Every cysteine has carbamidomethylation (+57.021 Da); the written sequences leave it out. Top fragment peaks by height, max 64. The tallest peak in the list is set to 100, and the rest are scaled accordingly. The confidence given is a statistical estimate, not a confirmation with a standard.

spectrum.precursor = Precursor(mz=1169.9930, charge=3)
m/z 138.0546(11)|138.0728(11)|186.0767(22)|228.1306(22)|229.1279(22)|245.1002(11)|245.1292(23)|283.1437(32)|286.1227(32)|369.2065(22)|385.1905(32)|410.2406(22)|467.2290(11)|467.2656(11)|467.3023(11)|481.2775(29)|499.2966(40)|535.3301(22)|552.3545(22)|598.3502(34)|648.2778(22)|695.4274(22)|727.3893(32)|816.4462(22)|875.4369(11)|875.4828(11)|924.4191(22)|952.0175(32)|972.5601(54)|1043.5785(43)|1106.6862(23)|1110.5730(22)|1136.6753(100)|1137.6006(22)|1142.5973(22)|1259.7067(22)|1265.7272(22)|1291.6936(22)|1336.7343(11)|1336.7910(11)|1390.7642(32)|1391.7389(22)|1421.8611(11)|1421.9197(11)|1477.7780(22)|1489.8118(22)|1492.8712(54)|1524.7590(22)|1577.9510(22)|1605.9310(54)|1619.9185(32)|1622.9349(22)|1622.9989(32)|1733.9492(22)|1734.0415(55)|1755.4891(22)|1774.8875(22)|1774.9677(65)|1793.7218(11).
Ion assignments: 875.4828 -> y8, 1043.5785 -> y10, 1291.6936 -> y12, 1390.7642 -> y13, 1489.8118 -> y14, 1774.9677 -> y17, 952.0175 -> y18^2, 228.1306 -> b3, 499.2966 -> b6, 598.3502 -> b7, 1106.6862 -> b12, 1336.7343 -> b14, 1492.8712 -> b16, 1605.9310 -> b17, 1734.0415 -> b18, 481.2775 -> b6-H2O, 1259.7067 -> b26-H2O^2, 1577.9510 -> a17, 283.1437 -> int PAN, 286.1227 -> int PGM, 385.1905 -> int PGMV
Likeliest peptide: IGGIGTVPVGRVETGVLKPGMVVTFAPANLTTEVK [strong, 90%]
Modifications: none | Monoisotopic mass: 3506.9535 Da | Error: +1.1 ppm | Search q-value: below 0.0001 | Measured neutral mass: 3506.957 Da | Order not fixed by the main ion series: I1-G3, I4-T6, P8-V12, E13-T14, G15-V16, P19-M21, T24-F25, A26-P27, A28-K35

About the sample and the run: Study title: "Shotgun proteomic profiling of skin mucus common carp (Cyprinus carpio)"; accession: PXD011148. Organism: Cyprinus carpio. Peptides were generated by digestion with trypsin. The measurements were made on TripleTOF 5600.